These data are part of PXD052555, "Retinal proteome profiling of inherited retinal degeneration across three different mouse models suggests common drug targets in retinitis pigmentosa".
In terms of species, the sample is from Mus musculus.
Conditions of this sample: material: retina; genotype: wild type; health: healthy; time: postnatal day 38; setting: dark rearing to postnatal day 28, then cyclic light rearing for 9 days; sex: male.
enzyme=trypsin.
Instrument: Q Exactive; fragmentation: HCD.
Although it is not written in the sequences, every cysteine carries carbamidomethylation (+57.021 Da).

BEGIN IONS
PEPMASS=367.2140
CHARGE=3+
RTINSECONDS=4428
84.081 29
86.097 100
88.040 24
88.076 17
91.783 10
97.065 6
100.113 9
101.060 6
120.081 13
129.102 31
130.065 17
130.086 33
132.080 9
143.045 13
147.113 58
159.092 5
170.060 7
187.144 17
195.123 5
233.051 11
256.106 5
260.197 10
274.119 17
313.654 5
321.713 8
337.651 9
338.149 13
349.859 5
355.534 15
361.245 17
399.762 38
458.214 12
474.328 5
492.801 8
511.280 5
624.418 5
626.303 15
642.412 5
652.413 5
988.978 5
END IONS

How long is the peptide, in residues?
9 residues.

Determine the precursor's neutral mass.
Neutral mass: 1098.620 Da; formula: (m/z − 1.00728) × 3.

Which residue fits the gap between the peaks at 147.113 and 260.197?
Taking the difference yields 113.084, in agreement with leucine or isoleucine (L/I), residue mass 113.084.

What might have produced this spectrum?
DWRPAITIK
Confidence: very strong, 99%

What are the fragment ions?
[(84.08, "immonium K-NH3"), (86.10, "immonium L/I"), (88.04, "a1"), (129.10, "y1-H2O"), (130.09, "y1-NH3"), (147.11, "y1"), (159.09, "immonium W"), (260.20, "y2"), (274.12, "a2"), (313.65, "b5(2+)"), (321.71, "y6(2+)"), (361.25, "y3"), (399.76, "y7(2+)"), (458.21, "b3"), (474.33, "y4"), (492.80, "y8(2+)"), (511.28, "internal WRPA"), (626.30, "b5"), (642.41, "y6")]

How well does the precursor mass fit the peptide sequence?
The computed m/z is 367.2135; the error is therefore +1.4 ppm.

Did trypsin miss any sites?
Missed cleavages: none.

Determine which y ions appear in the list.
y1, y2, y3, y4, y6, y7 and y8.

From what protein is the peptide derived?
SUMO-conjugating enzyme UBC9 (Ube2i, P63280), residues 102 to 110.